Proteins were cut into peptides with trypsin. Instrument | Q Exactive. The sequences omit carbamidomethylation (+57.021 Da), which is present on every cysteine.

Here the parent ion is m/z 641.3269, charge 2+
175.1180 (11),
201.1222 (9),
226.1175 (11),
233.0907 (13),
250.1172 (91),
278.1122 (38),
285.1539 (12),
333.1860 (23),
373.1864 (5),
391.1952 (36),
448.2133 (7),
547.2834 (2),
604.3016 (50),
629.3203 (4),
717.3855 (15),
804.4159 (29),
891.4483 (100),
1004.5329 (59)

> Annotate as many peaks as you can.
175.12: y1 | 333.19: y3 | 448.21: y4 | 547.28: y5 | 604.30: y6 | 717.39: y7 | 804.42: y8 | 891.45: y9 | 1004.53: y10 | 278.11: b2 | 391.20: b3 | 373.19: b3-H2O | 250.12: a2 | 201.12: int(LS)

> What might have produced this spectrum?
NYLSSLGVDASR
Assignment confidence: 99%
Could also be: -

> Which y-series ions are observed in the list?
y1, y3, y4, y5, y6, y7, y8, y9 and y10.

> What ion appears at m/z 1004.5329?
It is y10 at m/z 1004.5329: the last 10 residues (LSSLGVDASR), charge 1+.

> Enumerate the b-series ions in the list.
b2 and b3.

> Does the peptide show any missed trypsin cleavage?
Zero.